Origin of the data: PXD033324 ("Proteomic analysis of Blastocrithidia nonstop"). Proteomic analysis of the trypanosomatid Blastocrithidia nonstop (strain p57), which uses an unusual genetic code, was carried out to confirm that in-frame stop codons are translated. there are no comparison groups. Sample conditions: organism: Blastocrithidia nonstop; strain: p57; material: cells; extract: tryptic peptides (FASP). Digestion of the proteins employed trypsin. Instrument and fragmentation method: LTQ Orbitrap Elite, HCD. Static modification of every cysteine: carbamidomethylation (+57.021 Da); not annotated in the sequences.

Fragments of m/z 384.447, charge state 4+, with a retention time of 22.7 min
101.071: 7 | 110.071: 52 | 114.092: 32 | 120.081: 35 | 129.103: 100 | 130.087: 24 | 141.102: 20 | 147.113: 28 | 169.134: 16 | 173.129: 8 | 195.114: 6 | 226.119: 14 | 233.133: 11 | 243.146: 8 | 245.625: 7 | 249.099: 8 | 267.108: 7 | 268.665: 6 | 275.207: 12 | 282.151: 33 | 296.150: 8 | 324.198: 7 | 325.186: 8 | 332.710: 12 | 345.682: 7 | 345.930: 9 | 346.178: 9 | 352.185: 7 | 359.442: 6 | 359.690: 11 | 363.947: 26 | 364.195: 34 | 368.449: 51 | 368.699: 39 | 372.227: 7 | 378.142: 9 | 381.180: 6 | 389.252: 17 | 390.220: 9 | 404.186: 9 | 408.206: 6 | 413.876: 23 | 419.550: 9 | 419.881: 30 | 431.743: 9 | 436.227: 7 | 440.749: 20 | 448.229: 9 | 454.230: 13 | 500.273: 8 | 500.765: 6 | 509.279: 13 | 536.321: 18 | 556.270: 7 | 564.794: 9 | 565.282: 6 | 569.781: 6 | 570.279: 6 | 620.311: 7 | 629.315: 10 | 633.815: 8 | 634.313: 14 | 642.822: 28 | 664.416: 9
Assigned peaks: y1-H2O = 129.103; imm H = 110.071; parent-CH4SO^4 = 368.449; parent-CH4SO^4 M+1 = 368.699; imm F = 120.081; y1 = 147.113; y1-NH3 = 130.087; y7^2 = 440.749; y4 = 536.321; y3 = 389.252; y8^2 = 509.279; b4-CH4SO = 454.230; y2 = 275.207; y5^2 = 332.710; a2 = 233.133; y10-NH3^2 = 629.315; y5 = 664.416; y9-H2O^2 = 564.794; y6^2 = 390.220; y7-H2O^2 = 431.743; y8-H2O^2 = 500.273; b3-CH4SO = 325.186; y5-NH3^2 = 324.198; y3-NH3 = 372.227; imm Q = 101.071; y8-NH3^2 = 500.765; y4^2 = 268.665; y9-NH3^2 = 565.282
Peptide call: M(ox)IQEHTDKFNKK
Chance of being right: 99%
Modifications: oxidation on M1; Theoretical neutral mass: 1533.7610 Da; Share of listed intensity explained: 54%; Backbone bonds with an ion: 8 of 11